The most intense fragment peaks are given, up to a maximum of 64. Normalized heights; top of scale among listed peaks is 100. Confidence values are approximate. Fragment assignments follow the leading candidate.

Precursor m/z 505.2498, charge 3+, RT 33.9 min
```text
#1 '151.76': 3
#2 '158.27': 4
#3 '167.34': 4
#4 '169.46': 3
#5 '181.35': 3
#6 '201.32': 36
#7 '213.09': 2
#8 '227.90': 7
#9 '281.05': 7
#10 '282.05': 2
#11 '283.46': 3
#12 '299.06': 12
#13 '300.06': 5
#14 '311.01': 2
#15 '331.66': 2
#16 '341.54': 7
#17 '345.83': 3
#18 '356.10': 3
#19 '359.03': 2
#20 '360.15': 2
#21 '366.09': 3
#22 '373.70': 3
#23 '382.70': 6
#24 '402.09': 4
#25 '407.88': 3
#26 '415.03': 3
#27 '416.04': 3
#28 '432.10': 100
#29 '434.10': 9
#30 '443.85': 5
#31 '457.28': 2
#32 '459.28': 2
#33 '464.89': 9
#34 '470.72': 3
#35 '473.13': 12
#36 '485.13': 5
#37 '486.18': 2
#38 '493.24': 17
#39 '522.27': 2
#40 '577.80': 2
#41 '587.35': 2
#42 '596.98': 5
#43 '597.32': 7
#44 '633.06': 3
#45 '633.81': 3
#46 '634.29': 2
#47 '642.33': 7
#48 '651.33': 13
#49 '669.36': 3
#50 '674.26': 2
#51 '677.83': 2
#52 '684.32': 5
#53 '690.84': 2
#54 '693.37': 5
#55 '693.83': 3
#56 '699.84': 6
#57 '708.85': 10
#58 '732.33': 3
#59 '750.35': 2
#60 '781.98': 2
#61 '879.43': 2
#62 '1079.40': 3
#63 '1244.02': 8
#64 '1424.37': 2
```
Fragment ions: 522.27 (y(4)), 382.70 (y(6)²⁺ +IE), 879.43 (y(7) +D), 577.80 (y(9)²⁺ +FK), 651.33 (y(10)²⁺ +F), 708.85 (y(11)²⁺ +D), 213.09 (b(2) +PD), 360.15 (b(3) +F), 750.35 (b(6) +FKD), 684.32 (b(11)²⁺), 634.29 (y(5)-NH3), 373.70 (y(6)-H2O²⁺), 642.33 (y(10)-H2O²⁺), 699.84 (y(11)-H2O²⁺), 732.33 (b(6)-H2O)
Peptide call: PDFFKDIEHHTK, 0.99
PTMs: none
Chemical formula: C70H100N18O20
Explained intensity: 16%
Bonds covered: 7 of 11
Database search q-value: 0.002
Termini: one end was not made by the enzyme
Order taken from the database: F4-K5, I7-E8, H9-T11

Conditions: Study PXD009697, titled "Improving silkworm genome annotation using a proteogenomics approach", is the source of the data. In terms of species, the sample is from Bombyx mori. The digestion used trypsin. The instrument was LTQ Orbitrap.